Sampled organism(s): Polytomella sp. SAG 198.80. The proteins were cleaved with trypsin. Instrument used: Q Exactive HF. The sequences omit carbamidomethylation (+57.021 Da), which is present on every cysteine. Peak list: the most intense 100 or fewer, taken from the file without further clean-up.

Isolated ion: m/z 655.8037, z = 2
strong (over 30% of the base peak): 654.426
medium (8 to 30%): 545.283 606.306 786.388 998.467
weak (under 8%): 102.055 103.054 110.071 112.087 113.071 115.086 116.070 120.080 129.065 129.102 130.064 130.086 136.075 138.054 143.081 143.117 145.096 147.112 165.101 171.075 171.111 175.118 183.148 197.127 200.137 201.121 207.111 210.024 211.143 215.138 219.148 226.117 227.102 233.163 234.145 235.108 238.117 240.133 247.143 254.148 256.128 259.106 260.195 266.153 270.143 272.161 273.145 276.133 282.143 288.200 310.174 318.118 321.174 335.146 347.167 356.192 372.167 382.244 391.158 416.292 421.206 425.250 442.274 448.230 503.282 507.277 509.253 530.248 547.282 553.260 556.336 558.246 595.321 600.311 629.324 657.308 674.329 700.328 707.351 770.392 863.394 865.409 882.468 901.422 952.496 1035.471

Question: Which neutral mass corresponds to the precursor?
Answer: The expression (m/z − 1.00728) × 2 evaluates to 1309.593 Da.

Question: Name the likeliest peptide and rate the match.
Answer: FQATYFDQYK
Confidence: secure

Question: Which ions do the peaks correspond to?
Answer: 147.11 [y1]; 310.17 [y2]; 553.26 [y4]; 700.33 [y5]; 863.39 [y6]; 1035.47 [y8]; 276.13 [b2]; 347.17 [b3]; 129.10 [y1-H2O]; 130.09 [y1-NH3]; 421.21 [y3-NH3]; 259.11 [b2-NH3]; 120.08 [imm. F]; 136.08 [imm. Y]

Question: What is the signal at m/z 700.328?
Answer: That peak, m/z 700.328, is y5: the last 5 residues (FDQYK), charge 1+.

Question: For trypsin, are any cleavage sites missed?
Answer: No, none.